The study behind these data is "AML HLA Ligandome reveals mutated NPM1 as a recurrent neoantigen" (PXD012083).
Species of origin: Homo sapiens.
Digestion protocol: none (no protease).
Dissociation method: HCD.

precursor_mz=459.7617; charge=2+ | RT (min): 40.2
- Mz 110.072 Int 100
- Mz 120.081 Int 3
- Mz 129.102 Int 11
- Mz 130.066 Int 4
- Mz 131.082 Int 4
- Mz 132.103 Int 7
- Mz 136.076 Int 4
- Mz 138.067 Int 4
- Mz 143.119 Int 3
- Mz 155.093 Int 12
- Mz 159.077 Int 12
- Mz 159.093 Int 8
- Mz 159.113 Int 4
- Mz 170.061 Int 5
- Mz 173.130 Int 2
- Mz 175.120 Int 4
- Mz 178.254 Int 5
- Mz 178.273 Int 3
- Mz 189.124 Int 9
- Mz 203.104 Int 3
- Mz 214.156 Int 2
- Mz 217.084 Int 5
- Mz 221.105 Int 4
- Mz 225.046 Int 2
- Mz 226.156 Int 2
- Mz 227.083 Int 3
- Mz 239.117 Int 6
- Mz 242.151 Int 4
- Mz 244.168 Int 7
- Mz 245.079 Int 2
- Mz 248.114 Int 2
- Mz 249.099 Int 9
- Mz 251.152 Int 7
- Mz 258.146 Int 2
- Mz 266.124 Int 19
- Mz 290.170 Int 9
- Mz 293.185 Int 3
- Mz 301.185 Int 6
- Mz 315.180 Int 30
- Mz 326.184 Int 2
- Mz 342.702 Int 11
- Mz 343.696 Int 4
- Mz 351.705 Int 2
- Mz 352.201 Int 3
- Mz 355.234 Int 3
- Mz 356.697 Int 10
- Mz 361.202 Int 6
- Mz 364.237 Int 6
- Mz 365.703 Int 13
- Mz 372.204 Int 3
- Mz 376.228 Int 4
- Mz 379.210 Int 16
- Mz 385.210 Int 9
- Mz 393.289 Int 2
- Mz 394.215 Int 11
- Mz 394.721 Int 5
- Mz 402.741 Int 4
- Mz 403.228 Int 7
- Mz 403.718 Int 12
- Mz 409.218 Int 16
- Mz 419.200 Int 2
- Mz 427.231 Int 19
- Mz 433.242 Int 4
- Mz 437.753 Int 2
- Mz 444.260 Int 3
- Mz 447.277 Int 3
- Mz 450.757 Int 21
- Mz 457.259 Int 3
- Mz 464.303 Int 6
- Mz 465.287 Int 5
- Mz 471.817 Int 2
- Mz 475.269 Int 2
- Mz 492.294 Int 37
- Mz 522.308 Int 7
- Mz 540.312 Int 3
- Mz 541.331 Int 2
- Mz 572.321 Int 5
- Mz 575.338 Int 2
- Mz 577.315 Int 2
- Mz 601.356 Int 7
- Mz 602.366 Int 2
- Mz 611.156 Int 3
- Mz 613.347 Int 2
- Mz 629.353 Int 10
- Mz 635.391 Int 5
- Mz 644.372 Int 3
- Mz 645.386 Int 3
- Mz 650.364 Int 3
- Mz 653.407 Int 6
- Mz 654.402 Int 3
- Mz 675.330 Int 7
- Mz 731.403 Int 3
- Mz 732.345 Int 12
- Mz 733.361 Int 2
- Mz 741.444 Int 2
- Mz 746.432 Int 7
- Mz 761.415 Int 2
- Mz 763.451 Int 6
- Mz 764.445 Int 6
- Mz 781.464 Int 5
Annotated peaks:
ion	m/z
y1 +L	132.10
y2 +G	189.12
y3 +T	290.17
y4 +H	427.23
y5 +I	540.31
y6 +I	653.41
y7 +Q	781.46
b2 +HQ	266.12
b3 +I	379.21
b4 +I	492.29
b5 +H	629.35
b5²⁺	315.18
b6²⁺ +T	365.70
b7²⁺ +G	394.22
y4-H2O	409.22
y5-H2O	522.31
y6-H2O	635.39
y7-H2O	763.45
b2-H2O	248.11
b2-NH3	249.10
b3-H2O	361.20
b4-NH3	475.27
b6-H2O²⁺	356.70
b7-H2O²⁺	385.21
a5	601.36
precursor-H2O²⁺	450.76
TG-CO internal	131.08
TG internal	159.08
QI-CO internal	214.16
HT-H2O internal	221.11
HT internal	239.12
QI internal	242.15
IH internal	251.15
IHT internal	352.20
QII internal	355.23
IIH internal	364.24
Imm-H	110.07
What it could be:
#1 HQIIHTGL (very high)
PTMs: none
Chemical formula: C41H67N13O11
Calculated monoisotopic mass: 917.5083 Da
Bond coverage: 7 of 7
Neutral mass: 917.509 Da
Residues whose order the peaks leave open: none